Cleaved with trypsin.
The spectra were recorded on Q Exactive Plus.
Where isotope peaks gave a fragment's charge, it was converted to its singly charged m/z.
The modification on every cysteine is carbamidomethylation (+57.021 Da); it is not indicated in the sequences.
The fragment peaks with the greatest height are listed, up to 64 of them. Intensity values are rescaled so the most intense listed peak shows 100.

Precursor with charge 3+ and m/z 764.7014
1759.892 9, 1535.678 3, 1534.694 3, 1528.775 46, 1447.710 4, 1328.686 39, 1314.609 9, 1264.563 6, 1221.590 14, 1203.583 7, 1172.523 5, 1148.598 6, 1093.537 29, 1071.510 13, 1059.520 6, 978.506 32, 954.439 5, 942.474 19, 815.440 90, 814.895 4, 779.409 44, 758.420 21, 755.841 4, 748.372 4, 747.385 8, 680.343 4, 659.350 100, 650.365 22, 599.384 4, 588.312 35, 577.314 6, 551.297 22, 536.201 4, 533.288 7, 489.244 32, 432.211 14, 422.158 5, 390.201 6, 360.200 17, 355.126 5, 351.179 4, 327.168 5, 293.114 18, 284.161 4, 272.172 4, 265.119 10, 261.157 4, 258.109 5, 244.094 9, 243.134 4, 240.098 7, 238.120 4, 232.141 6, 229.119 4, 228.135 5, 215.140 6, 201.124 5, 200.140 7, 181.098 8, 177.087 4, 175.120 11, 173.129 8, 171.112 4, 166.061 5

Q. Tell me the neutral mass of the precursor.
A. M = (m/z − 1.00728) × 3 = 2291.082 Da.

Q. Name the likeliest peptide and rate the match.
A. {"GHGVTVVEYEQDYGVAVEQGR": "99%"}

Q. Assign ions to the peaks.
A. 175.120 is y1, 232.141 is y2, 360.200 is y3, 489.244 is y4, 588.312 is y5, 659.350 is y6, 758.420 is y7, 815.440 is y8, 978.506 is y9, 1093.537 is y10, 1221.590 is y11, 351.179 is b4, 551.297 is b6, 650.365 is b7, 779.409 is b8, 942.474 is b9, 1071.510 is b10, 1314.609 is b12, 1534.694 is b14, 1203.583 is y11-H2O, 533.288 is b6-H2O, 171.112 is int(VA), 173.129 is int(VT-CO), 201.124 is int(VT), 228.135 is int(GVA), 229.119 is int(VE), 240.098 is int(EQ-H2O), 244.094 is int(QD), 258.109 is int(EQ), 265.119 is int(EY-CO), 293.114 is int(EY), 422.158 is int(EYE), 536.201 is int(YEQD)

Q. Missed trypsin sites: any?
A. Zero missed sites.

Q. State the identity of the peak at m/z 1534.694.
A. Peak m/z 1534.694 -> b14: the first 14 residues (GHGVTVVEYEQDYG), charge 1+.

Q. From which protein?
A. D-serine dehydratase (dsdA, A0A7H8UC84), residues 204 to 224.